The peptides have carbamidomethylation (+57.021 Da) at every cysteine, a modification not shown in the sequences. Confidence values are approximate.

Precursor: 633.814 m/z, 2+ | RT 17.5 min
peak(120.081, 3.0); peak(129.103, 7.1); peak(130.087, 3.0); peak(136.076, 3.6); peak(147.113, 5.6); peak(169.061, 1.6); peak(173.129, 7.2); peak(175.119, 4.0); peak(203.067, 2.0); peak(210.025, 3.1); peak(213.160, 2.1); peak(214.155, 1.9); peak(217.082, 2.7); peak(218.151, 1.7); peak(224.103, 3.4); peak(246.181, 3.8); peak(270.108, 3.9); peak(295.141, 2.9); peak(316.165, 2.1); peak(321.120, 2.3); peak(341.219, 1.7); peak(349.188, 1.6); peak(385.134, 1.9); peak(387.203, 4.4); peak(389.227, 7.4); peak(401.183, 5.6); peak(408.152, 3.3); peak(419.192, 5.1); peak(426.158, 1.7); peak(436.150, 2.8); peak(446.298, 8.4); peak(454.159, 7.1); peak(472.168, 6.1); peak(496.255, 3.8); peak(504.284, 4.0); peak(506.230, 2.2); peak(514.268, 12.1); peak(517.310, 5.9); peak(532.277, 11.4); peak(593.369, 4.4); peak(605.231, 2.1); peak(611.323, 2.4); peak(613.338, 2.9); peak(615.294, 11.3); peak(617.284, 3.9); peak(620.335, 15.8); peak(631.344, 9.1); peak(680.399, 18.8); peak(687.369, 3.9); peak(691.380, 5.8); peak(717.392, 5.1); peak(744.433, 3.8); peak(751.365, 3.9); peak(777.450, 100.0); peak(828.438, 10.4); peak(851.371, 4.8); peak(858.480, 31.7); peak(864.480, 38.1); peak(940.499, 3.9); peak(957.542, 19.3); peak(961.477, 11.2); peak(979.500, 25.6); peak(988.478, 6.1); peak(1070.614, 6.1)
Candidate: EGTDSPSFSLVK (99%)
PTMs: none; Cleavages seen: 8 of 11; Protein: Dip2/Utp12 family protein (BN1205_046050, B9QFN5); Protein positions: 397-408; Taxon: Toxoplasma gondii; Order taken from the database: E1-T3, S9-L10
Interpreted peaks:
120.08,Imm-F
129.10,y1-H2O
130.09,y1-NH3
147.11,y1
169.06,b2-H2O
203.07,internal-DS
213.16,internal-LV
217.08,internal-TD
246.18,y2
270.11,b3-H2O
385.13,b4-H2O
389.23,y7++
419.19,internal-SPSF
446.30,y4
472.17,b5-H2O
532.28,y10-NH3++
593.37,y5
631.34,internal-PSFSLV
680.40,y6
777.45,y7
864.48,y8
979.50,y9

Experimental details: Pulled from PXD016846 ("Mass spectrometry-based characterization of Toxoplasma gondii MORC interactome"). The study's record names Toxoplasma gondii RH and Toxoplasma gondii PRU. Sample conditions: genotype: HA-Flag-tagged MORC, ku80 knockout; material: parasite cell extract, affinity purified eluate gel band; treatment: anti-FLAG pull-down of MORC. Enzyme used for proteolysis: trypsin.